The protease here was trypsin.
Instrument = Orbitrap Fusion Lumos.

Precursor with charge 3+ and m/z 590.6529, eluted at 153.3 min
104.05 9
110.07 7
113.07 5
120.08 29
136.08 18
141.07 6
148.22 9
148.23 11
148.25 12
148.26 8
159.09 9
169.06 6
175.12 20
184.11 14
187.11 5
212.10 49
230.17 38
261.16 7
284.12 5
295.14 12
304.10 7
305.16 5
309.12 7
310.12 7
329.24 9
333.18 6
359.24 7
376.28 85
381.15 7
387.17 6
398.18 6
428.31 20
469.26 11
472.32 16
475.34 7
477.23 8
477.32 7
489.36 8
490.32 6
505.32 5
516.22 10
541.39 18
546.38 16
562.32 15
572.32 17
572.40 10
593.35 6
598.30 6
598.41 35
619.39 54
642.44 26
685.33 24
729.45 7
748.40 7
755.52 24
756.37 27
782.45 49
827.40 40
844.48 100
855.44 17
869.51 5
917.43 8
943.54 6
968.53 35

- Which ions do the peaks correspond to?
  * 104.05 = imm. M
* 120.08 = imm. F
* 175.12 = y1
* 230.17 = tag ion
* 304.10 = int. GMD
* 305.16 = y2-17
* 329.24 = b1
* 428.31 = b2
* 469.26 = y3
* 541.39 = b3
* 598.30 = y4
* 598.41 = b4
* 685.33 = y5
* 729.45 = b5
* 756.37 = y6
* 827.40 = y7
* 844.48 = b6
* 943.54 = b7

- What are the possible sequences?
  #1 (tmt)-VVIGMDVAASEFFR - very high